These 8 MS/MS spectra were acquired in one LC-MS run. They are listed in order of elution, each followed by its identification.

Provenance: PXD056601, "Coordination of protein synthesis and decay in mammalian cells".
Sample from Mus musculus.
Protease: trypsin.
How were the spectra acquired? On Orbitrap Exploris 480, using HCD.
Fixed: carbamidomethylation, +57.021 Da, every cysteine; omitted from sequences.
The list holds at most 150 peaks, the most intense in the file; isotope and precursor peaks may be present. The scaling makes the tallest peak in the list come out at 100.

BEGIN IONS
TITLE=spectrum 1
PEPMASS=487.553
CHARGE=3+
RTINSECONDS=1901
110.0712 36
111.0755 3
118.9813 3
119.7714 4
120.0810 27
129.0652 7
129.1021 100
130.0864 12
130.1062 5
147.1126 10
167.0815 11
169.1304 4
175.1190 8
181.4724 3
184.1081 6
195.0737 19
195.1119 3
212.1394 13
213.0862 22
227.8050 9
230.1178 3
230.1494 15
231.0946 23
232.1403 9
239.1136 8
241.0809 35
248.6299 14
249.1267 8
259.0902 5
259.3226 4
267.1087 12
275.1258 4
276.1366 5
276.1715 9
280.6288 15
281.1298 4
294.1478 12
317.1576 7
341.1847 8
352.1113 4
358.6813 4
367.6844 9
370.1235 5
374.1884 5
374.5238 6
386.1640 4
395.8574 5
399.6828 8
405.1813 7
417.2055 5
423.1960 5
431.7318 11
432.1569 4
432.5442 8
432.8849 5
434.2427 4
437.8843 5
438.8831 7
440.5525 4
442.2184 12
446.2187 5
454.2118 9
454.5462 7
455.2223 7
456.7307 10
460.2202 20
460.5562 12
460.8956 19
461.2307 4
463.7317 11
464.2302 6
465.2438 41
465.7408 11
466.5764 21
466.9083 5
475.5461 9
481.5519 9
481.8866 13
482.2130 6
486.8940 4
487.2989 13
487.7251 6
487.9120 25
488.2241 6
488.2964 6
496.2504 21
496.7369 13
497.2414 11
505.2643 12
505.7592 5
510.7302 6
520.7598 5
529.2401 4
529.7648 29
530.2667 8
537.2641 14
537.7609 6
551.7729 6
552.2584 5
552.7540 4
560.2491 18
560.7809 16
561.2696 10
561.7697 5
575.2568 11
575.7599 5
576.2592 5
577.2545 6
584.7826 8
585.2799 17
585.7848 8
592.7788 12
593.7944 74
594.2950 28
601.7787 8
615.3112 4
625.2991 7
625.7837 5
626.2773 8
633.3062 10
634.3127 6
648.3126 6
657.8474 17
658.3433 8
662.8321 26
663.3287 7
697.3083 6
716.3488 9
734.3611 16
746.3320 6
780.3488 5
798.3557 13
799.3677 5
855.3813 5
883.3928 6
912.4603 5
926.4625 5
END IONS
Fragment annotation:
y1-H2O: 129.10
imm. H: 110.07
b2-H2O: 241.08
imm. F: 120.08
a2: 231.09
y4-CH4SO: 496.25
y4: 560.25
y6-CH4SO: 734.36
y2-CH4SO: 230.15
y4++: 280.63
y4-CH4SO++: 248.63
y8++: 537.26
y6: 798.36
p-H2O+++ iso1: 481.89
y2: 294.15
y9-H2O++: 592.78
y1-NH3: 130.09
y8-CH4SO++: 505.26
y7-CH4SO++: 431.73
y7++: 463.73
b9-H2O++: 575.26
y1: 147.11
y5-CH4SO: 633.31
p-H2O+++: 481.55
y6-CH4SO++: 367.68
y9++: 601.78
y6++: 399.68
y3-H2O: 405.18
b6-H2O: 746.33
y8++ iso1: 537.76
b7-H2O: 883.39
y7++ iso1: 464.23
y5-CH4SO iso1: 634.31
b8-H2O++: 510.73
y5: 697.31
b9-H2O++ iso1: 575.76
b3-H2O: 370.12
b2: 259.09
y2-H2O: 276.14
y1-H2O iso1: 130.11
b9-H2O++ iso2: 576.26
y6-H2O: 780.35
y3: 423.20
y4++ iso1: 281.13
imm. H iso1: 111.08
Putative peptide: EEEFKTHHEM[+15.9949]K (prob. 99%)
Formula: C62H93N17O22S; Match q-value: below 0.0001; Source protein: Bcl-2-associated transcription factor 1 (Bclaf1, Q8K019); Species: Mus musculus

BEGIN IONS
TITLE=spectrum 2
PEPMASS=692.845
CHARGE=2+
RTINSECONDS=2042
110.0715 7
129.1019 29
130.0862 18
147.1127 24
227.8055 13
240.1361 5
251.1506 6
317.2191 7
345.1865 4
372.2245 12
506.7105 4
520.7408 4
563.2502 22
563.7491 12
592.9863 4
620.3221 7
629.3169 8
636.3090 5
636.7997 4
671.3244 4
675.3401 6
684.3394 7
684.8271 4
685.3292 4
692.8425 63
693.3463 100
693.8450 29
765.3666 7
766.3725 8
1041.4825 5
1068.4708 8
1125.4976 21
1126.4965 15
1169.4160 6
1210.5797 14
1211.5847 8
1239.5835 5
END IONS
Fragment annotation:
p++ iso1: 693.35
p++: 692.84
p++ iso2: 693.85
y1-H2O: 129.10
y1: 147.11
b10++: 563.25
b10: 1125.50
y1-NH3: 130.09
b10 iso1: 1126.50
b10++ iso1: 563.75
b9: 1068.47
y3: 317.22
imm. H: 110.07
p-NH3++: 684.34
y6: 620.32
b6: 765.37
b2: 251.15
y11++: 636.31
Putative peptide: LHNREDSSEGIK (prob. 99%)
Formula: C56H93N19O22; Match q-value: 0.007; Source protein: Citron Rho-interacting kinase (Cit, P49025); Species: Mus musculus

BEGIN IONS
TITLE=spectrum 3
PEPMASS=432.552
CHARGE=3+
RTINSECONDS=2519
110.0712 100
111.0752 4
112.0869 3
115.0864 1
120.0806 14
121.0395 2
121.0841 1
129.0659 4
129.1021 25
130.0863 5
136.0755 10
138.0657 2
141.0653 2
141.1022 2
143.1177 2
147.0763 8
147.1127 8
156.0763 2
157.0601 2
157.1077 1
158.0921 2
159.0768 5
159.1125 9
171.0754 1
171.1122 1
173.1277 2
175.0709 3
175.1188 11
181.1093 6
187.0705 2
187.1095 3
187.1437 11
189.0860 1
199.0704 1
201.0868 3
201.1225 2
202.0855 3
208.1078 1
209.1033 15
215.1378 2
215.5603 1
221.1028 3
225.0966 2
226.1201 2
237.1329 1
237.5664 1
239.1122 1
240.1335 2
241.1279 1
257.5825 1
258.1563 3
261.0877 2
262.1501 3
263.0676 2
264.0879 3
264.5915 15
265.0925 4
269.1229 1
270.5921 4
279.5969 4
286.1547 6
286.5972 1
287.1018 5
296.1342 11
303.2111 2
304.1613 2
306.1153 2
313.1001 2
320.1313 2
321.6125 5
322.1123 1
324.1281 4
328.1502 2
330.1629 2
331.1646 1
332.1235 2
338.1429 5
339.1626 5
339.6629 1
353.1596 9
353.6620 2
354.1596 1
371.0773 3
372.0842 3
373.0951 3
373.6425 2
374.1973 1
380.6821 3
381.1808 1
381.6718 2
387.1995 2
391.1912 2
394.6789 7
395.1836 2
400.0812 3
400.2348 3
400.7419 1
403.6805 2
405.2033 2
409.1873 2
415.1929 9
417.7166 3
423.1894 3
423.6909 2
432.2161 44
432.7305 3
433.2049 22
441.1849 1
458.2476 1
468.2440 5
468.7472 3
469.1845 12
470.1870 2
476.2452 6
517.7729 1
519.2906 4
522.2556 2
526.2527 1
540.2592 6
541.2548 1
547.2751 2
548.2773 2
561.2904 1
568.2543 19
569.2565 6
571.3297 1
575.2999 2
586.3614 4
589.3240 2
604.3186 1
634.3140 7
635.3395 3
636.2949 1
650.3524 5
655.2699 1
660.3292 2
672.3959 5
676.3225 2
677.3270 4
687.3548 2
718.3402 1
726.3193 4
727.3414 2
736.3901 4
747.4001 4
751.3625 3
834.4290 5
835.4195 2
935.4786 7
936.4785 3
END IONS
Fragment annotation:
y1: 175.12
a2: 147.08
y8: 935.48
y5: 634.31
y8++: 468.24
y7: 834.43
y4: 519.29
y6: 747.40
b2: 175.07
y2: 262.15
y8 iso1: 936.48
y7++: 417.72
y8++ iso1: 468.75
imm. R-NH3: 112.09
y3: 391.19
b2-H2O: 157.06
y1-NH3: 158.09
y1-H2O: 157.11
y10++: 561.29
y9++: 517.77
Putative peptide: SSSVTSIDKESR (prob. 90%)
Formula: C51H90N16O23; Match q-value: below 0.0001; Source protein: Syntaxin-binding protein 5 (Stxbp5, Q8K400); Species: Mus musculus

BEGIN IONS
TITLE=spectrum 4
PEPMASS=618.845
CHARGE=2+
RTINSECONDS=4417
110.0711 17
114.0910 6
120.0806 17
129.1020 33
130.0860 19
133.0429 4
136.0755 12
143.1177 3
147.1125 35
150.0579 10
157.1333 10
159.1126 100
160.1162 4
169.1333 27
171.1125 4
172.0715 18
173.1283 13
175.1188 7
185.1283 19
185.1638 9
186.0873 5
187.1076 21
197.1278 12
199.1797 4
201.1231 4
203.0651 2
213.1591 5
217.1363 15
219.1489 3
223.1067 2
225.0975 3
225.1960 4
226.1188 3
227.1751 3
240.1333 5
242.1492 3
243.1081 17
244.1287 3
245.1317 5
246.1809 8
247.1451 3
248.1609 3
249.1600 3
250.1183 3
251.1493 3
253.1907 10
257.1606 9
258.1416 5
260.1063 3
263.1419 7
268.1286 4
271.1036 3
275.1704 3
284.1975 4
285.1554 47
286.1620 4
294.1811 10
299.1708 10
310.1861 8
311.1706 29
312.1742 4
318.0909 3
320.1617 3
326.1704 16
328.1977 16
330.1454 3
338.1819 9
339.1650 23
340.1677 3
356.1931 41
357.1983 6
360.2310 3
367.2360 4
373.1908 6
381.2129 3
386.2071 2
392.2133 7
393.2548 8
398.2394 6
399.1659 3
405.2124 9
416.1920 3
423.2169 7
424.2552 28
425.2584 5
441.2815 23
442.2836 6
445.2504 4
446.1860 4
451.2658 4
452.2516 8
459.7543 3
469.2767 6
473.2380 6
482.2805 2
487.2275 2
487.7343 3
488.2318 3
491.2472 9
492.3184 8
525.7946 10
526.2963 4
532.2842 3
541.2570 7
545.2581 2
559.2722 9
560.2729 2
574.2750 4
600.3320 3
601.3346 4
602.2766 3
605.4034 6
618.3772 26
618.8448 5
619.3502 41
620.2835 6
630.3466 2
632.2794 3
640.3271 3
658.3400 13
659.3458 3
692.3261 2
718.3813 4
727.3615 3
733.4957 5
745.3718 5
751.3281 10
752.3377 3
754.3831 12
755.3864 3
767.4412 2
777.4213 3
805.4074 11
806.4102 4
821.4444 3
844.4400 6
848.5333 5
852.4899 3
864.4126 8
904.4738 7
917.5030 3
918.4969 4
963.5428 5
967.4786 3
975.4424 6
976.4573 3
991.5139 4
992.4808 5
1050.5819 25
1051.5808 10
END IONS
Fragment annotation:
a2: 159.11
y1: 147.11
y1-H2O: 129.10
y9: 1050.58
b2: 187.11
y1-NH3: 130.09
imm. F: 120.08
y9++: 525.79
y9 iso1: 1051.58
y2: 246.18
y4: 492.32
b8: 844.44
y5: 605.40
b7++: 373.19
b7: 745.37
y6: 733.50
y8: 963.54
p++: 618.84
int SDDK: 446.19
y9++ iso1: 526.30
a2 iso1: 160.12
b9: 991.51
b7-H2O: 727.36
int SDD: 318.09
y8++: 482.28
Putative peptide: SVSDDKLVFVK (prob. 99%)
Formula: C56H93N13O18; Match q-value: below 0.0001; Source protein: Anoctamin-6 (Ano6, Q6P9J9); Species: Mus musculus

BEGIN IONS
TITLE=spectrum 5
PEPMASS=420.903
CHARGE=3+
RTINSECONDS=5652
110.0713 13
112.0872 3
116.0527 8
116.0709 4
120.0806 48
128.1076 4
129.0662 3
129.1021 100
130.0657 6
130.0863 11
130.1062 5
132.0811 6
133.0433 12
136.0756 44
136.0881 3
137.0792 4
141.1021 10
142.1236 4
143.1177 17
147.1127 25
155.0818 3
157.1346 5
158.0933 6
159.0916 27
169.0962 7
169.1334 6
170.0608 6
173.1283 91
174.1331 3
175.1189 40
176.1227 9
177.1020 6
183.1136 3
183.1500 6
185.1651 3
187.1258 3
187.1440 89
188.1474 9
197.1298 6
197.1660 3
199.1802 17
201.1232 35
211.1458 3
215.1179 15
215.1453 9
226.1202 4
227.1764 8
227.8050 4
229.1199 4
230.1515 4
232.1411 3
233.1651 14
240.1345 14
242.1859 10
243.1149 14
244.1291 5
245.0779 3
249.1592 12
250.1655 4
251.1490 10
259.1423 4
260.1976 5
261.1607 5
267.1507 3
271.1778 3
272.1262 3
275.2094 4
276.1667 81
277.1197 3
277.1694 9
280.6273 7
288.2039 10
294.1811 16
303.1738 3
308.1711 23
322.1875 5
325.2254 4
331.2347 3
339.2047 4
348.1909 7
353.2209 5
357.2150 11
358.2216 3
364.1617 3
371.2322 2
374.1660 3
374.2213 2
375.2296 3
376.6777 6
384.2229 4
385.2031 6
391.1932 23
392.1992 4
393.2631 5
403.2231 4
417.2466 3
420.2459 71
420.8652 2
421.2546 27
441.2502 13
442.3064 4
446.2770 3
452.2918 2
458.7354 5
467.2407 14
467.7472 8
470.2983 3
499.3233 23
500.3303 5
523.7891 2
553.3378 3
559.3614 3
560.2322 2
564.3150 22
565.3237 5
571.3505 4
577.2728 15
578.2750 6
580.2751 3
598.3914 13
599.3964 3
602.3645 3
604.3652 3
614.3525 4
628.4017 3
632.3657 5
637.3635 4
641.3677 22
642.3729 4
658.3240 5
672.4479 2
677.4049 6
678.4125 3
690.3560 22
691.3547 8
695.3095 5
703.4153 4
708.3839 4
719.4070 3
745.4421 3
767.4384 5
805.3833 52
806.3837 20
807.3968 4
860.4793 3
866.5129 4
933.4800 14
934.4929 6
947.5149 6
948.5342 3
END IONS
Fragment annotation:
a2: 187.14
y2: 276.17
y6: 805.38
y1: 175.12
imm. W: 159.09
y3: 391.19
y5: 690.36
y6 iso1: 806.38
y4: 577.27
y7: 933.48
y7++: 467.24
int IKD: 357.22
y1 iso1: 176.12
a2 iso1: 188.15
y2 iso1: 277.17
y5 iso1: 691.35
y4-NH3++: 280.63
y4 iso1: 578.28
b2-H2O: 197.13
y1-NH3: 158.09
y3 iso1: 392.20
y2-NH3: 259.14
b5: 571.35
b5-H2O: 553.34
y3-NH3: 374.17
imm. R-NH3: 112.09
int LIKD: 470.30
int IKD iso1: 358.22
y8++: 523.79
Putative peptide: TLIKDLWDTR (prob. 99%)
Formula: C57H93N15O17; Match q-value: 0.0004; Source protein: DNA replication complex GINS protein PSF2 (Gins2, Q9D600); Species: Mus musculus

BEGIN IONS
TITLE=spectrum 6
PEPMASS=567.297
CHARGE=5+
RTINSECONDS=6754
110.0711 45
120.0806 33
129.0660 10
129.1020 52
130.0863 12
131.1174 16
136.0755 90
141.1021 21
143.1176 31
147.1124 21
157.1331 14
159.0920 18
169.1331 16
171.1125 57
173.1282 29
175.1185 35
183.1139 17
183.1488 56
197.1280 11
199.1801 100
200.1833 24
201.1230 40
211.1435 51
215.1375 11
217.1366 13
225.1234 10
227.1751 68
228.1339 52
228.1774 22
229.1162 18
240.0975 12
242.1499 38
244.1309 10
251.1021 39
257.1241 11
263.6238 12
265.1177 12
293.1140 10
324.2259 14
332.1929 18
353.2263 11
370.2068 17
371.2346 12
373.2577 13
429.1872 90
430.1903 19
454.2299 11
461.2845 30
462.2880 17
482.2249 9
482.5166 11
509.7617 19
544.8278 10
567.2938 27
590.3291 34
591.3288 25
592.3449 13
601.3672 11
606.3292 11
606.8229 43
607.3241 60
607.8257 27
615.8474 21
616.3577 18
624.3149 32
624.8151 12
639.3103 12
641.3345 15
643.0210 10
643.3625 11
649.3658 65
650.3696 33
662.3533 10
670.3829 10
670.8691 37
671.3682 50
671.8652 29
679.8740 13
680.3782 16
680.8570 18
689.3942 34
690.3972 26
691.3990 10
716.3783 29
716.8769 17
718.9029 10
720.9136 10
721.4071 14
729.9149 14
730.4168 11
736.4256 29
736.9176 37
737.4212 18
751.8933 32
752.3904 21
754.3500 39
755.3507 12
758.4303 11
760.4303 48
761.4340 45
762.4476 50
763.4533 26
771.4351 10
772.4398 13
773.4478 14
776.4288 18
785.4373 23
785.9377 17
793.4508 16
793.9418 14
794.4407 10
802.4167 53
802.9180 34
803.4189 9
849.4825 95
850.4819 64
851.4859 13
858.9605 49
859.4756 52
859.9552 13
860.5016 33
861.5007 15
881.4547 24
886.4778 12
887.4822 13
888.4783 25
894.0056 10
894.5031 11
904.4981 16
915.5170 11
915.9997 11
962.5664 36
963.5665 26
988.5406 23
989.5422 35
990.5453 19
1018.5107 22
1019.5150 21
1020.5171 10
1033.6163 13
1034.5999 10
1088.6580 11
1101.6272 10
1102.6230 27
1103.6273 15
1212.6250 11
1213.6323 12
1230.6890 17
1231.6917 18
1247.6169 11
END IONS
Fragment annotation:
b4: 429.19
imm. Y: 136.08
y1-H2O: 129.10
imm. H: 110.07
b7: 754.35
imm. F: 120.08
y3: 461.28
p^5: 567.29
y13-NH3++: 785.44
y1: 147.11
b4 iso1: 430.19
imm. W: 159.09
y6: 776.43
y13-NH3++ iso1: 785.94
y3 iso1: 462.29
y12-NH3++: 721.41
y12++: 729.91
y13++: 793.94
y1-NH3: 130.09
b7 iso1: 755.35
b5++: 263.62
y12++ iso1: 730.42
y15++ iso1: 894.50
y10++: 601.37
y9++: 544.83
y13++ iso1: 794.44
y15++: 894.01
y12-H2O++: 720.91
Putative peptide: HSFGPLDYESLQQELALKDTVWKK (prob. 90%)
Formula: C130H198N32O39; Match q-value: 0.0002; Source protein: Isoform 2 of Glutaminase kidney isoform, mitochondrial (Gls, D3Z7P3-2); Species: Mus musculus
Further peaks fit a co-eluting peptide: AGVLPLLTAAITQHGQHADVVR (4+), giving b2 129.07, y1 175.12, b3 228.13, y3 373.26, y8 881.45, y9 1018.51, y11 1247.62

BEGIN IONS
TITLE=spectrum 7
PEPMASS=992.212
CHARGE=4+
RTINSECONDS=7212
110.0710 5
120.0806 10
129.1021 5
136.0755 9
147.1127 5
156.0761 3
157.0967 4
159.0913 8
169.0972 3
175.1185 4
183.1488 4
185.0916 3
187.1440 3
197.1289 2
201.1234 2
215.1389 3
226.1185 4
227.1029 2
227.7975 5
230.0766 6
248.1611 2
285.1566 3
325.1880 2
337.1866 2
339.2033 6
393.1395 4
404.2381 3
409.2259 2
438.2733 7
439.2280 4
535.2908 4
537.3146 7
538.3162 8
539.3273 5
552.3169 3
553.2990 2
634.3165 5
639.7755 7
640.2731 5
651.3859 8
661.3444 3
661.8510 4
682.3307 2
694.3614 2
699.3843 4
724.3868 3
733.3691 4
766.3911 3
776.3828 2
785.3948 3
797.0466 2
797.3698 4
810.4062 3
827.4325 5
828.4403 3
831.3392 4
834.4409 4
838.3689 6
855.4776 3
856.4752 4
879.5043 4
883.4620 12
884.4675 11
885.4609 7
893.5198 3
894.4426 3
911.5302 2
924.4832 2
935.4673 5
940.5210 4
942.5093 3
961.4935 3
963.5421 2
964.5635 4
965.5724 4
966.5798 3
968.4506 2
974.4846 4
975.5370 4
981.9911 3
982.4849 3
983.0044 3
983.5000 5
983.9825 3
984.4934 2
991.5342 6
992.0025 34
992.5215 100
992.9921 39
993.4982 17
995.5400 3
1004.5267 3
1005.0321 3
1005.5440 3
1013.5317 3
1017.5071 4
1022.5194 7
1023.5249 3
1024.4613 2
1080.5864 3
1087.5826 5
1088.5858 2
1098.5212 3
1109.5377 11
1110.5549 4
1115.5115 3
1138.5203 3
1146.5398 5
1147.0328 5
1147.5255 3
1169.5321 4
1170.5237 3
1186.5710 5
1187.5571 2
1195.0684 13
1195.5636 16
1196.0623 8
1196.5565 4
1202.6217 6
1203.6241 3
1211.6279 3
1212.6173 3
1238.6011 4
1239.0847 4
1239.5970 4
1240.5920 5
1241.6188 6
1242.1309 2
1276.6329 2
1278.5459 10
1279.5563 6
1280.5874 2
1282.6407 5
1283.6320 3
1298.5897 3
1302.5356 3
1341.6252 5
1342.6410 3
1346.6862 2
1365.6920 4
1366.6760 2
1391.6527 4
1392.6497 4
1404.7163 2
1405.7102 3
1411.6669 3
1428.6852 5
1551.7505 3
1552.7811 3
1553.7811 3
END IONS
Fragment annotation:
y20++ iso1: 1195.56
y20++: 1195.07
imm. F: 120.08
b11: 1278.55
imm. Y: 136.08
imm. W: 159.09
y20++ iso2: 1196.06
b11++: 639.78
y10: 1202.62
b11 iso1: 1279.56
imm. H: 110.07
y7: 827.43
y19++: 1146.54
y9: 1087.58
a2: 129.10
b11++ iso1: 640.27
y19++ iso1: 1147.03
y20-NH3++: 1186.57
y1: 147.11
b2: 157.10
b12: 1391.65
y21++: 1238.60
int STHL: 439.23
y11: 1365.69
y20++ iso3: 1196.56
y9-H2O++: 535.29
y8: 940.52
b12 iso1: 1392.65
y6: 699.38
y12: 1551.75
y7 iso1: 828.44
y10 iso1: 1203.62
b3: 285.16
y19++ iso2: 1147.53
y7-NH3: 810.41
y12++: 776.38
y9 iso1: 1088.59
y20+++: 797.05
Putative peptide: VGQYLKDEDDDLVSPPNTEGNQWYDFLQNSTHLK (prob. 90%)
Formula: C175H257N45O61; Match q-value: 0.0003; Source protein: Anaphase-promoting complex subunit 4 (Anapc4, Q91W96); Species: Mus musculus

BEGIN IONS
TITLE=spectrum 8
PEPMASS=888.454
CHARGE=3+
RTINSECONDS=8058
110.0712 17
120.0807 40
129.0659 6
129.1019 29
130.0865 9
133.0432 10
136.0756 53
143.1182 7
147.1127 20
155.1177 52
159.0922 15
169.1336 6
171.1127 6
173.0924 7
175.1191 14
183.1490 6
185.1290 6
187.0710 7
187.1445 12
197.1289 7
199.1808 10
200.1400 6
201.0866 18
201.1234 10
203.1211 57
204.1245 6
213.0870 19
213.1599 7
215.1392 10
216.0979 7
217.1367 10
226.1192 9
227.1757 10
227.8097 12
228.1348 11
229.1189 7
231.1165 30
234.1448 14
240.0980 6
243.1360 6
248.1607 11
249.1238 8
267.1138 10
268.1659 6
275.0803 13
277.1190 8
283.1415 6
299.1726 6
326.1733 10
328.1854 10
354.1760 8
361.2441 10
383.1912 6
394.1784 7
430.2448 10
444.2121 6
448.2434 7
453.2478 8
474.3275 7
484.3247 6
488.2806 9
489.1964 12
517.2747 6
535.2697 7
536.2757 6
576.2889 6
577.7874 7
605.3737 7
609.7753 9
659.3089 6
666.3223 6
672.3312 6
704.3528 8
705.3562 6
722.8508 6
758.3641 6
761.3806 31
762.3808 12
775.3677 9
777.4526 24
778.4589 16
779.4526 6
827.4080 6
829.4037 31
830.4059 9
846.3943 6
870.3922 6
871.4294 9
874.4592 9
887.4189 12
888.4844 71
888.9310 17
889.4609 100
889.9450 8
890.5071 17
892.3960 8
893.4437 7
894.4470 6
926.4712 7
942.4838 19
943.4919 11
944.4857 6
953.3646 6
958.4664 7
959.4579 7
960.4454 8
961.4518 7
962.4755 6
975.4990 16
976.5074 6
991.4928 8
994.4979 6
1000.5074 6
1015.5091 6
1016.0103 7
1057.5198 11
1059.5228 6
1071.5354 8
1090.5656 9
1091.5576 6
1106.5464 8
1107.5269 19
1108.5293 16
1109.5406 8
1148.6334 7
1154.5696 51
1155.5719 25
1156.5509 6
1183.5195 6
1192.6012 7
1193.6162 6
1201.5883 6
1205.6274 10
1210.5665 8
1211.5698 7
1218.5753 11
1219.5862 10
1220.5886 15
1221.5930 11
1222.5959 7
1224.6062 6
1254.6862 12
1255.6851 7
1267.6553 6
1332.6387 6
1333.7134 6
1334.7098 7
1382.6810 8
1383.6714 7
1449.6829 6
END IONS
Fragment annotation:
y7: 761.38
y1-H2O: 129.10
y1: 147.11
y9: 975.50
y2: 234.14
b3: 275.08
y7 iso1: 762.38
imm. C(cam): 133.04
y8: 874.46
y1-NH3: 130.09
y6: 704.35
y10: 1106.55
y4: 448.24
y9 iso1: 976.51
y6 iso1: 705.36
y5: 576.29
Putative peptide: GGCVDSTNQSLVLLLMTLGQQDVSK (prob. 90%)
Formula: C111H191N31O40S2; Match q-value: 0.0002; Source protein: RNA 3'-terminal phosphate cyclase-like protein (Rcl1, Q9JJT0); Species: Mus musculus
Further peaks fit a co-eluting peptide: VMYMDEEHFFSVEQITAMLLTK (3+), giving b2 231.12, y2 248.16, y3 361.24, b3 394.18, y4 474.33, y7 777.45